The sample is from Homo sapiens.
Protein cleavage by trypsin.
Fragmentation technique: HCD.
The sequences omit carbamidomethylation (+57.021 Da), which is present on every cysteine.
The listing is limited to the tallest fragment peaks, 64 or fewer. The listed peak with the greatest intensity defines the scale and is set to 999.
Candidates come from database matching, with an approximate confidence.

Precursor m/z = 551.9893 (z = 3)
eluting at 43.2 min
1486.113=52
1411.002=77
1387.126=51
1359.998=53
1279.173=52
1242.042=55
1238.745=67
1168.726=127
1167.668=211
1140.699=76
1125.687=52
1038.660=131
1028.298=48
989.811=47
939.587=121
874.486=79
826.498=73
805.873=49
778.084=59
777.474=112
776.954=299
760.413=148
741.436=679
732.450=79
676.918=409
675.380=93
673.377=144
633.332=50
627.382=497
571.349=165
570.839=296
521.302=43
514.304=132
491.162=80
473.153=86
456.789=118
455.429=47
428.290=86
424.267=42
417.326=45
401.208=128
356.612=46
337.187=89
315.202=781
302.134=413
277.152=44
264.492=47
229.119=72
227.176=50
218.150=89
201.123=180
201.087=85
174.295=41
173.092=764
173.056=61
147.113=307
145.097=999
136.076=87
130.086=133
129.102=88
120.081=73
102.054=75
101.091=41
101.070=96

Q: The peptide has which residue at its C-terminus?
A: Lysine, symbol K.

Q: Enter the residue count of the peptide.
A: Residue count: 16.

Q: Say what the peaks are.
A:
147.11	y1
218.15	y2
315.20	y3
428.29	y4
456.79	y9²⁺
514.30	y10²⁺
570.84	y11²⁺
676.92	y13²⁺
741.44	y14²⁺
776.95	y15²⁺
173.09	b2
302.13	b3
401.21	b4
627.38	b6
129.10	y1-H2O
130.09	y1-NH3
201.12	y2-NH3
145.10	a2
201.09	int AE
227.18	int LL
229.12	int EV
102.05	imm E

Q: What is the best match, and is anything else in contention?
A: TAEVLLDARGSLLPAK
Conf.: 99%

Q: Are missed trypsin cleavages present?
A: Yes: after R9 (1 in all).

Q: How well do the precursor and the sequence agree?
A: The computed m/z is 551.9893; the error is therefore 0.0 ppm.

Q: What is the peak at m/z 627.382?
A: At m/z 627.382 the ion is b6, which denotes the first 6 residues (TAEVLL), charge 1+.